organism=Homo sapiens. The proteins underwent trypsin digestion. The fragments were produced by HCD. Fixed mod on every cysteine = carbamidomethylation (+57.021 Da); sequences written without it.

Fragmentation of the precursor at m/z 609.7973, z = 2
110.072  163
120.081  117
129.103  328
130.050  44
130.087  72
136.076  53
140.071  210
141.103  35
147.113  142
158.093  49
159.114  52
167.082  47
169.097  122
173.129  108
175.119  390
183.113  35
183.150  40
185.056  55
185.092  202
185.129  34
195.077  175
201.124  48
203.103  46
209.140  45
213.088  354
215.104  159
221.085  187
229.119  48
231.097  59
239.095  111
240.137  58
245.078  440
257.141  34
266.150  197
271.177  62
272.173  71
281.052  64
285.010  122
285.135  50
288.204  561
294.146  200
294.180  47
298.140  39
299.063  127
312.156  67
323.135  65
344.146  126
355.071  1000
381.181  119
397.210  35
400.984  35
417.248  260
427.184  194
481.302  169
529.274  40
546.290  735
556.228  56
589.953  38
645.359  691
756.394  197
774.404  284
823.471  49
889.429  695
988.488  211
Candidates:
* ETVDQ(deam)VEELR | confident
Elemental formula: C50H83N13O22
Calculated monoisotopic mass: 1217.5776 Da
Precursor mass error: +2.0 ppm
Share of listed intensity explained: 53%
Protein: Cytoplasmic dynein 1 heavy chain 1 (DYNC1H1, Q14204)
Observed mass: 1217.580 Da
Stretches of unproven order: E1-T2
What each peak is: 546.29 -> y4, 889.43 -> y7, 645.36 -> y5, 288.20 -> y2, 245.08 -> internal-DQ(deam), 175.12 -> y1, 213.09 -> b2-18, 774.40 -> y6, 417.25 -> y3, 756.39 -> y6-18, 427.18 -> b4-18, 215.10 -> internal-VD, 344.15 -> internal-VDQ(deam), 173.13 -> internal-TV-28, 312.16 -> b3-18, 271.18 -> y2-17, 231.10 -> b2, 556.23 -> b5-18, 158.09 -> y1-17, 229.12 -> internal-Q(deam)V, 201.12 -> internal-TV, 203.10 -> a2, 183.11 -> internal-TV-18